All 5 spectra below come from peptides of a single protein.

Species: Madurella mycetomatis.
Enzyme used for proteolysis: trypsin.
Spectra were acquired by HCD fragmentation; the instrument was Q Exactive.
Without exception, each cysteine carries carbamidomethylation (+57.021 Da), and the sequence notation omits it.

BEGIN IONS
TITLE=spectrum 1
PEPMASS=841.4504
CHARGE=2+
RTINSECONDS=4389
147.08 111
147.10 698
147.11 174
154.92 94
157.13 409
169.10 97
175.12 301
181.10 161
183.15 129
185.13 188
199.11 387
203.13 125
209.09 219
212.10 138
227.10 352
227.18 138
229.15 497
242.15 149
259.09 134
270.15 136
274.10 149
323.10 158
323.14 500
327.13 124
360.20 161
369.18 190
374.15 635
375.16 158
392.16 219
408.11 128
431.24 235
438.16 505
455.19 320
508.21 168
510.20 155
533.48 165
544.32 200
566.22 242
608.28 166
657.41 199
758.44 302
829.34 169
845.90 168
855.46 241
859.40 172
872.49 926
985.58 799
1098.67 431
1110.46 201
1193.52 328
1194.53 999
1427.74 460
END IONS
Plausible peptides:
- EPNDQLINTLLANAR - 0.99
Ions assigned:
  872.49 y(8)
  985.58 y(9)
  438.16 b(4)-H2O
  323.14 b(3)-H2O
  1098.67 y(10)
  157.13 int. LA-CO
  199.11 a(2)
  227.10 b(2)
  455.19 int. PNDQ
  758.44 y(7)
  175.12 y(1)
  566.22 b(5)-H2O
  855.46 y(8)-NH3
  431.24 y(4)
  209.09 b(2)-H2O
  544.32 y(5)
  657.41 y(6)
  185.13 int. LA
  360.20 y(3)
  242.15 int. QL
  212.10 int. PN
  227.18 int. LI
  327.13 int. PND

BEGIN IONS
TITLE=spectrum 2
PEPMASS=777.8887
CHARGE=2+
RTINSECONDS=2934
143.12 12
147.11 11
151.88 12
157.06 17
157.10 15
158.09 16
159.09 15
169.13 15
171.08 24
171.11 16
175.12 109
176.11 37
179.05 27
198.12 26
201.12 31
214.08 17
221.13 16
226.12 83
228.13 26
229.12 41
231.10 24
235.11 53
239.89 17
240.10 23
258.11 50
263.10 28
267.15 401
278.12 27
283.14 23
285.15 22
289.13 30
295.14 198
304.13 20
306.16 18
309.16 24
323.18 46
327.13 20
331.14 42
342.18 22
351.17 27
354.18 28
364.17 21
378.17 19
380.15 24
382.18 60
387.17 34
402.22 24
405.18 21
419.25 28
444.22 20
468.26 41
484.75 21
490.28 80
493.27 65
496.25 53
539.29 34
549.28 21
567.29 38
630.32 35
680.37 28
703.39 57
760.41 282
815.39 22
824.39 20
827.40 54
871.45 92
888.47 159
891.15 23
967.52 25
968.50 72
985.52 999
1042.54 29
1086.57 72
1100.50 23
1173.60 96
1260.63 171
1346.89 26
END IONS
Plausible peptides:
- FFSSTPQGGGVALMR - 0.99
Ions assigned:
  985.52 y(10)
  267.15 a(2)
  760.41 y(8)
  295.14 b(2)
  1260.63 y(13)
  888.47 y(9)
  175.12 y(1)
  1173.60 y(12)
  871.45 y(9)-NH3
  226.12 int. PQ
  490.28 y(4)
  1086.57 y(11)
  968.50 y(10)-NH3
  493.27 y(10)++
  382.18 b(3)
  703.39 y(7)
  235.11 int. FS
  496.25 int. PQGGGV
  289.13 y(2)-NH3
  354.18 a(3)
  419.25 y(3)
  228.13 int. GVA
  198.12 int. PQ-CO
  402.22 y(3)-NH3
  283.14 int. PQG
  285.15 int. GGVA
  484.75 y(10)-NH3++
  364.17 b(3)-H2O
  306.16 y(2)
  158.09 y(1)-NH3
  171.11 int. VA
  157.10 int. GV
  143.12 int. VA-CO

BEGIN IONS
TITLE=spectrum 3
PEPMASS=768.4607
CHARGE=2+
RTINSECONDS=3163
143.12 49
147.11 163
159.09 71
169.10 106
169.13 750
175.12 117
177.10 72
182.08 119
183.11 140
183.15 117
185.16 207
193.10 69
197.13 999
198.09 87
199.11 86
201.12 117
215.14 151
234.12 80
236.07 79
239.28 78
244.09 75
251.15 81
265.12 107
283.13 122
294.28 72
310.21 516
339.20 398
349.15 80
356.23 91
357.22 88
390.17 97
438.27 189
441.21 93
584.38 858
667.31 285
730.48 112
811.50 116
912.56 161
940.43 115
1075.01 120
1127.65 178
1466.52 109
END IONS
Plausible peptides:
- PVIVTNTGGIPLQVK - 0.99
Ions assigned:
  197.13 b(2)
  584.38 y(5)
  169.13 a(2)
  310.21 b(3)
  339.20 int. PLQ
  438.27 int. PLQV
  1127.65 y(11)
  147.11 y(1)
  912.56 y(9)
  183.11 int. VT-H2O
  201.12 int. VT
  811.50 y(8)
  356.23 y(3)-H2O
  357.22 y(3)-NH3

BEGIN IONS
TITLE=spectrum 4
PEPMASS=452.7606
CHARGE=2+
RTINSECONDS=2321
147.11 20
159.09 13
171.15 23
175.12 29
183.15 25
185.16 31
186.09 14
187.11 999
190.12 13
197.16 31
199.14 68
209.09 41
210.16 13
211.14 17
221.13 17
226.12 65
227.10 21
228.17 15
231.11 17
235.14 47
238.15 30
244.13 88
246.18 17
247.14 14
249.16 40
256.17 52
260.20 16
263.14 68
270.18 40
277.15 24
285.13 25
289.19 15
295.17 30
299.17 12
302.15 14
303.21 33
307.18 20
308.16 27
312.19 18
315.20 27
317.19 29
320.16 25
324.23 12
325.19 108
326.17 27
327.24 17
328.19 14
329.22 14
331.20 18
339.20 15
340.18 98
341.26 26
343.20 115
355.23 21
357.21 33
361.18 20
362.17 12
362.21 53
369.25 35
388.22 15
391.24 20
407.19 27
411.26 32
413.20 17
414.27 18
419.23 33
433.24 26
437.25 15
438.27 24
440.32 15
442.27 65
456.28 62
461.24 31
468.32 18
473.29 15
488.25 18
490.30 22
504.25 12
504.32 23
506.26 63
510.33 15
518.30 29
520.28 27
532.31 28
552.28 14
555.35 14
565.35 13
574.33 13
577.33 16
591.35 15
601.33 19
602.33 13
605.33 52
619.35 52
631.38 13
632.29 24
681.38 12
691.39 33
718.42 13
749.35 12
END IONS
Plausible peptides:
- DKVVYLPA - 0.90
Ions assigned:
  187.11 y(2)
  343.20 b(3)
  325.19 b(3)-H2O
  244.13 b(2)
  263.14 int. VY
  199.14 int. VV
  226.12 b(2)-H2O
  442.27 b(4)
  362.21 int. VVY
  605.33 b(5)
  235.14 int. VY-CO
  249.16 int. YL-CO
  315.20 a(3)
  326.17 b(3)-NH3
  183.15 int. LP-CO
  277.15 int. YL
  171.15 int. VV-CO
  490.30 int. KVVY
  227.10 b(2)-NH3
  414.27 a(4)
  211.14 int. LP
  327.24 int. KVV
  577.33 a(5)
  228.17 int. KV
  718.42 b(6)

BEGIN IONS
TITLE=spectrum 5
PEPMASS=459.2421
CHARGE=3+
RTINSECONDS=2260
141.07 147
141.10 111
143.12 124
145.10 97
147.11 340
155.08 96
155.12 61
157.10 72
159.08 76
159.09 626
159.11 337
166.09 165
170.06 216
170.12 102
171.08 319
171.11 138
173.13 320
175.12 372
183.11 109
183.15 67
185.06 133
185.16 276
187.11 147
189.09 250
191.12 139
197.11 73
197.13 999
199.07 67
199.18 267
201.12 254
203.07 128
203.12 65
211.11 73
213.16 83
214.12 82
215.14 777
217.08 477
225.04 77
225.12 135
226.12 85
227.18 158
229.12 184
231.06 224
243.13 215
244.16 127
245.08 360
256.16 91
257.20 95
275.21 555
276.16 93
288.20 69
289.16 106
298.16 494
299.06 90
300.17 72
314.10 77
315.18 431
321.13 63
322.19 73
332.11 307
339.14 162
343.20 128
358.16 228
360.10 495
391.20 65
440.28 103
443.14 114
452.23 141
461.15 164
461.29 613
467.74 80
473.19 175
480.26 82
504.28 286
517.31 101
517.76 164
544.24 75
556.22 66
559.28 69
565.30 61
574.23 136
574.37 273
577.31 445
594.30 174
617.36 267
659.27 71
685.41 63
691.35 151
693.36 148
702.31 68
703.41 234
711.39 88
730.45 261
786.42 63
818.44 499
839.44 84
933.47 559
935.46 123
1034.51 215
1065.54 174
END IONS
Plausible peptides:
- ELVTDDELWKK - 0.99
Ions assigned:
  215.14 a(2)
  159.09 imm W
  461.29 y(3)
  933.47 y(7)
  275.21 y(2)
  818.44 y(6)
  360.10 int. DDE
  147.11 y(1)
  332.11 int. TDD
  574.37 y(4)
  703.41 y(5)
  358.16 int. DEL
  1034.51 y(8)
  243.13 b(2)
  473.19 int. DDEL
  517.76 y(8)++
  461.15 int. TDDE
  225.12 b(2)-H2O
  343.20 y(5)-H2O++
  257.20 y(2)-H2O
  314.10 int. TDD-H2O
  544.24 int. DELW
  685.41 y(5)-H2O

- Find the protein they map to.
  Trehalose phosphorylase (MMYC01_207158, A0A175W0C2).

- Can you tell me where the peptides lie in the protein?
  FFSSTPQGGGVALMR (376-390), DKVVYLPA (550-557), EPNDQLINTLLANAR (679-693), PVIVTNTGGIPLQVK (717-731), ELVTDDELWKK (753-763).

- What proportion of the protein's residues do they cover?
  Out of 849 residues, 64; that is 8%.